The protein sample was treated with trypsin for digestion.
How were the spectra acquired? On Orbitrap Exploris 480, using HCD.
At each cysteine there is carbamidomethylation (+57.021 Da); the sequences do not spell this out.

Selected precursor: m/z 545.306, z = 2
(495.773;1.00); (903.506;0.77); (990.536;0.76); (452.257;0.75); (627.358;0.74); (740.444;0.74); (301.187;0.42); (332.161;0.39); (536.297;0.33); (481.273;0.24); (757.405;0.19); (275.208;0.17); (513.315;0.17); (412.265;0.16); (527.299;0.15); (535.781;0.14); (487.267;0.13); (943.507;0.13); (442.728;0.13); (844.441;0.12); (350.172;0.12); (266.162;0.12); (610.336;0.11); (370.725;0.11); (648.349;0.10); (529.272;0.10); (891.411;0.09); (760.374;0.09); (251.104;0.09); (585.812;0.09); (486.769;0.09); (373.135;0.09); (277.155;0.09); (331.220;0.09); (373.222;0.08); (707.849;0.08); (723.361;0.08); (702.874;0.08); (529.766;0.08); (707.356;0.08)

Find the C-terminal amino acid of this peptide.
Lysine, i.e. K.

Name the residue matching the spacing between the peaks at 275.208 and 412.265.
The interval measures 137.057 and matches histidine (H), residue mass 137.059.

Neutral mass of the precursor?
1088.597 Da, where the mass equals 2 times (m/z − 1.00728).

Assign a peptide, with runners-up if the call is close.
VSYINTHKK 99%

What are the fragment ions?
int SY (251.104), int HK (266.162), y2 (275.208), int YI (277.155), b3-H2O (332.161), b3 (350.172), y6++ (370.725), y3 (412.265), y7++ (452.257), y8-H2O++ (486.769), y8++ (495.773), y4 (513.315), p-H2O++ (536.297), y5-NH3 (610.336), y5 (627.358), y6 (740.444), y7 (903.506), b8 (943.507), y8 (990.536)

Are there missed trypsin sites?
1, namely after K8.

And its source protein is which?
Acyl carrier protein (acpP, Q1D342), residues 72 to 80.

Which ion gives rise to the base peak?
m/z 495.773 is assigned as y8++, that is, the last 8 residues (SYINTHKK), charge 2+.